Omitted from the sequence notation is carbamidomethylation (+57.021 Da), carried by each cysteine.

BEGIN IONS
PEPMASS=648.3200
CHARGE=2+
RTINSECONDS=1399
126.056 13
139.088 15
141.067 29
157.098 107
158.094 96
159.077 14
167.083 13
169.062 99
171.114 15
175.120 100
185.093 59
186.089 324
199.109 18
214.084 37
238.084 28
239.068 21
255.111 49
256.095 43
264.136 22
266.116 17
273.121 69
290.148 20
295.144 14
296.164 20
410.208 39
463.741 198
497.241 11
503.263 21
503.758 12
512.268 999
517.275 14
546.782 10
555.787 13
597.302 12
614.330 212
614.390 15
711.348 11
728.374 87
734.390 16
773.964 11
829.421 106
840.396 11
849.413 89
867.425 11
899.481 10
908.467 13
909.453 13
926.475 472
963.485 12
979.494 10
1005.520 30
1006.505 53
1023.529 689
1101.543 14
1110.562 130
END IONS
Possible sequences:
1. NASPPTNPNIDR, probability 0.99
Mods: none
Precursor error: -0.9 ppm
Explained intensity: 92%
Bonds covered: 9 of 11
Protein's organism: Trichoplusia ni
Residues whose order the peaks leave open: N1-A2, N9-I10
Interpreted peaks: 175.120: y1, 290.148: y2, 517.275: y4, 614.330: y5, 728.374: y6, 829.421: y7, 926.475: y8, 463.741: y8++, 1023.529: y9, 512.268: y9++, 1110.562: y10, 555.787: y10++, 186.089: b2, 273.121: b3, 1006.505: b10, 597.302: y5-NH3, 711.348: y6-NH3, 908.467: y8-H2O, 909.453: y8-NH3, 1005.520: y9-H2O, 503.263: y9-H2O++, 503.758: y9-NH3++, 546.782: y10-H2O++, 169.062: b2-NH3, 255.111: b3-H2O, 256.095: b3-NH3, 158.094: a2, 141.067: int. AS-H2O, 157.098: int. SP-CO, 159.077: int. AS, 167.083: int. SP-H2O, 171.114: int. PT-CO, 185.093: int. SP, 199.109: int. PT, 296.164: int. PPT, 410.208: int. PPTN

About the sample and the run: The sample was prepared from Trichoplusia ni. Complexes overexpressed in High Five cells, purified by HisTrap and size-exclusion chromatography; in-solution urea denaturation, DTT/IAA, digestion with trypsin, LysC or AspN (semi-specific N-terminal search); Orbitrap Exploris 480. The sample: strain: High Five cells; material: purified recombinant human UBR4/KCMF1/CALM1 complex with copurified insect proteins; extract: HisTrap affinity and size-exclusion purification. The enzyme used for digestion was trypsin. The fragmentation method was HCD, and the measurements were made on Orbitrap Exploris 480.